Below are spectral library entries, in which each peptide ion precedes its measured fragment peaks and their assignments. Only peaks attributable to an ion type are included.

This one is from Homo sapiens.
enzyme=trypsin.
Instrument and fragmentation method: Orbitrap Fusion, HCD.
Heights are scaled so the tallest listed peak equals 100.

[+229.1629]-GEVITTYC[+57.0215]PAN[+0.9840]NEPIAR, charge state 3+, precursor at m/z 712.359
133.043 46 immonium C(cam)
136.075 100 immonium Y
141.102 16 internal-PA-CO
169.097 8 internal-PA
175.119 19 y1
183.149 5 internal-PI-CO
211.143 4 internal-PI
229.129 3 y2-NH3
230.169 11 whole tag
246.156 7 y2
329.128 5 internal-C[+57.0215]PA
388.238 3 a2
416.232 25 b2
439.264 9 y4-NH3
456.292 38 y4
487.306 11 a3
491.748 6 y9 2+
515.301 72 b3
527.209 4 internal-PAN[+0.9840]NE
585.331 7 y5
600.387 8 a4
628.384 50 b4
682.352 4 y6-NH3
699.376 58 y6
729.432 31 b5
797.369 6 y7-NH3
802.484 6 a6
812.469 44 b6-H2O
814.402 49 y7
830.481 33 b6
885.442 23 y8
964.485 3 y9-H2O
975.536 8 b7-H2O
982.492 55 y9
993.544 9 b7
1142.522 10 y10
Probability: 0.99

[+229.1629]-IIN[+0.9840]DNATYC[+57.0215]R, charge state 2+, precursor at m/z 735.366
133.043 9 immonium C(cam)
136.075 29 immonium Y
158.092 11 y1-NH3
175.118 39 y1
230.169 100 whole tag
237.123 4 internal-TY-CO
265.119 4 internal-TY
315.259 26 a1
318.121 23 y2-NH3
324.099 5 internal-YC[+57.0215]
335.148 6 y2
343.253 33 b1
416.137 4 internal-N[+0.9840]DNA
456.338 13 b2
481.185 9 y3-NH3
499.180 4 y8-NH3 2+
571.362 25 b3
582.233 4 y4-NH3
599.254 4 y4
686.389 29 b4
767.314 8 y6-NH3
784.336 47 y6
800.433 24 b5
843.474 4 a6
871.466 13 b6
899.366 34 y7
972.516 10 b7
1014.390 12 y8
1127.476 27 y9
Probability: 0.99